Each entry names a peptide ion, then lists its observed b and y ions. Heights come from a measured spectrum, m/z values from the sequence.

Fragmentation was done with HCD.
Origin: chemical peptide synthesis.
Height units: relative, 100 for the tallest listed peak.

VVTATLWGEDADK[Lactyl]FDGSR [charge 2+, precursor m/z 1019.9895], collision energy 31
175.119 38 y1
199.144 19 b2
262.151 20 y2
300.192 32 b3
319.172 39 y3
371.229 15 b4
434.199 11 y4
472.277 5 b5
581.268 9 y5
585.361 16 b6
727.813 7 y12++
771.440 3 b7
781.384 36 y6
784.355 4 y13++
828.461 3 b8
870.397 2 y15++
896.411 12 y7
967.448 16 y8
1082.475 43 y9
1143.568 6 b11
1211.517 15 y10
1268.539 100 y11
1454.618 98 y12
1567.702 6 y13
1668.750 14 y14
1739.787 8 y15

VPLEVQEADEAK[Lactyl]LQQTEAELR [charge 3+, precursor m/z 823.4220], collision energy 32
175.119 39 y1
197.128 7 b2
288.203 41 y2
310.213 3 b3
417.246 19 y3
439.255 21 b4
487.749 9 y8++
488.283 42 y4
538.324 17 b5
544.291 5 y9++
617.325 39 y5
666.382 16 b6
691.346 7 b12++
718.373 77 y6
795.425 19 b7
846.432 86 y7
866.462 18 b8
974.490 100 y8
981.489 24 b9
1026.510 1 b18++
1087.574 70 y9
1110.531 29 b10
1181.568 47 b11
1287.690 11 y10
1358.727 4 y11
1381.685 10 b12
1494.769 2 b13
1622.827 1 b14

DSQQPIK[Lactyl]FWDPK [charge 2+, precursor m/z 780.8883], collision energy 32
147.113 32 y1
203.066 15 b2
244.166 100 y2
331.125 22 b3
359.193 10 y3
459.183 18 b4
545.272 14 y4
551.800 6 y8++
556.236 3 b5
601.796 1 b9++
669.320 3 b6
692.340 27 y5
892.456 7 y6
1005.540 8 y7
1102.593 81 y8
1230.652 2 y9

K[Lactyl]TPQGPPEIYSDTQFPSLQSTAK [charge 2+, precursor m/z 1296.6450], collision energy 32
147.113 9 y1
218.150 9 y2
302.171 52 b2
319.198 7 y3
406.230 30 y4
527.282 23 b4
534.288 20 y5
584.304 24 b5
647.372 7 y6
734.404 5 y7
778.409 1 b7
831.457 100 y8
978.525 19 y9
1004.997 44 y18++
1020.536 10 b9
1033.507 14 y19++
1094.034 1 b19++
1097.537 2 y20++
1137.550 29 b20++
1146.063 44 y21++
1196.587 3 y22++
1207.632 11 y11
1322.659 1 y12
1409.691 21 y13
1572.754 23 y14
1685.838 4 y15
1761.833 3 b15
1858.886 3 b16
1911.933 6 y17

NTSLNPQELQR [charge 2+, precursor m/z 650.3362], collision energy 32
175.119 47 y1
216.098 95 b2
303.130 15 b3
303.178 10 y2
385.711 3 y6++
416.214 18 b4
416.262 6 y3
442.733 2 y7++
530.257 1 b5
545.304 15 y4
673.363 14 y5
755.368 1 b7
770.416 100 y6
884.458 39 y7
997.543 7 y8
1084.575 21 y9
1185.622 2 y10

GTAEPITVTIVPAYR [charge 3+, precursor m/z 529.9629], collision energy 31
159.076 25 b2
175.119 18 y1
230.114 9 b3
253.640 11 y4++
303.174 5 y5++
338.182 4 y2
359.156 7 b4
359.716 7 y6++
409.219 10 y3
506.272 100 y4
510.298 1 y9++
569.293 9 b6
605.341 38 y5
670.341 3 b7
718.425 14 y6
769.409 4 b8
819.472 20 y7
870.457 4 b9
918.541 3 y8
983.541 1 b10
1019.588 7 y9
1082.609 1 b11

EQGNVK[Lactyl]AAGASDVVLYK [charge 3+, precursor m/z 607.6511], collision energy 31
147.113 75 y1
258.108 30 b2
310.176 43 y2
315.130 16 b3
364.682 72 b6++
400.201 29 b7++
423.260 54 y3
429.173 15 b4
435.719 3 b8++
447.750 39 y8++
464.230 22 b9++
511.779 6 y10++
522.329 36 y4
528.241 60 b5
621.397 33 y5
647.356 4 y12++
696.890 3 y13++
728.357 25 b6
736.424 38 y6
799.394 17 b7
823.456 94 y7
894.493 45 y8
927.453 8 b9
951.515 100 y9
998.490 7 b10
1022.552 48 y10
1085.522 2 b11
1093.589 37 y11
1200.549 2 b12
1293.705 3 y12
1299.618 1 b13
1398.686 1 b14

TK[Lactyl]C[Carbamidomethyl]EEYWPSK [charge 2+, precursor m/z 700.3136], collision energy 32
147.113 48 y1
234.145 16 y2
302.171 62 b2
331.198 100 y3
462.202 1 b3
517.277 12 y4
583.745 8 b8++
680.340 9 y5
809.383 12 y6
938.425 11 y7

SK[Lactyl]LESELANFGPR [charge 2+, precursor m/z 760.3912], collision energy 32
175.119 44 y1
288.155 100 b2
329.193 9 y3
401.239 44 b3
452.238 6 y8++
476.262 5 y4
560.275 10 y10++
617.314 4 b5
661.342 25 y6
774.426 16 y7
903.468 3 y8
990.500 38 y9
1044.521 1 b9
1119.543 36 y10
1232.627 37 y11

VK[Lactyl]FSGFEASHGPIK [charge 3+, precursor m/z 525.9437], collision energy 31
147.113 100 y1
260.197 7 y2
276.169 10 y5++
300.192 82 b2
319.685 3 y6++
355.203 8 y7++
357.250 13 y3
414.271 40 y4
434.216 6 b7++
447.260 14 b3
493.259 34 y9++
521.769 46 y10++
551.330 21 y5
565.285 70 y11++
591.314 34 b5
610.291 1 b11++
638.362 48 y6
638.820 64 y12++
658.817 2 b12++
709.399 63 y7
738.878 18 y13++
838.442 49 y8
867.425 5 b7
985.510 18 y9
1025.494 3 b9
1042.532 22 y10
1129.564 30 y11
1276.632 1 y12

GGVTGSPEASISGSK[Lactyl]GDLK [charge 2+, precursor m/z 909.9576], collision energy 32
115.050 5 b2
147.113 57 y1
214.119 61 b3
260.197 16 y2
315.166 79 b4
372.188 36 b5
375.224 6 y3
432.245 87 y4
459.220 76 b6
532.285 8 y10++
632.361 46 y5
680.851 23 y13++
694.339 19 b15++
719.393 6 y6
756.352 2 b9
776.415 64 y7
863.447 100 y8
956.468 3 b11
976.531 15 y9
1043.500 7 b12
1134.600 47 y11
1263.643 2 y12
1360.695 75 y13
1447.728 13 y14
1504.749 3 y15
1605.797 4 y16

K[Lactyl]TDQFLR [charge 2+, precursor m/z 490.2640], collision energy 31
175.119 38 y1
282.169 1 y4++
288.203 19 y2
302.171 21 b2
417.198 11 b3
435.271 16 y3
545.257 4 b4
563.330 44 y4
678.357 100 y5
692.325 4 b5
779.405 100 y6
805.409 3 b6